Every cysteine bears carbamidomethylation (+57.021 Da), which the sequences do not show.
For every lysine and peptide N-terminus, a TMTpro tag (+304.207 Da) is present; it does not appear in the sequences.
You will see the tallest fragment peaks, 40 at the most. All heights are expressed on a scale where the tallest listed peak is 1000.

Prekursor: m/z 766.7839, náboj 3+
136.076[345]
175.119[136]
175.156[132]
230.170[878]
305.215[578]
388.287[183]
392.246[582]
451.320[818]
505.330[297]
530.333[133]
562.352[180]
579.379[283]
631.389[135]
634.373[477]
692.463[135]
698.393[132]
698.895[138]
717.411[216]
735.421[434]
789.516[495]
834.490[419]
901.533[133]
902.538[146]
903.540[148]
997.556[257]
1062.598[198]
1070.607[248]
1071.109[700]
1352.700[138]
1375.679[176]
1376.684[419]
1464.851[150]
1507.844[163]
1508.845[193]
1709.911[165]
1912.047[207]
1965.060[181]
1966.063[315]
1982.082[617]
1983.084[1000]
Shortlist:
#1 SLETVYLERNPLQK - secure
Modifications: only the fixed ones | Chemical formula: C91[13C]14H174N22[15N]4O30 | Intensity explained: 48% | Bond coverage: 12 of 13 | Order not fixed by the main ion series: L7-E8
Assigned peaks:
136.076,imm. Y
305.215,intact tag
392.246,b1+
451.320,y1+
505.330,b2+
530.333,y6++
562.352,y2-NH3+
579.379,y2+
634.373,b3+
692.463,y3+
698.393,b9++
698.895,b9++ M+1
717.411,b4-H2O+
735.421,b4+
789.516,y4+
834.490,b5+
997.556,b6+
1464.851,y9+

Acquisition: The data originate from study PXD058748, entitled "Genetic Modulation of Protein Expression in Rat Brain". This sample is of Rattus norvegicus origin. Enzymatic digestion was performed using trypsin. Fragment spectra were generated by HCD and measured on Orbitrap Fusion.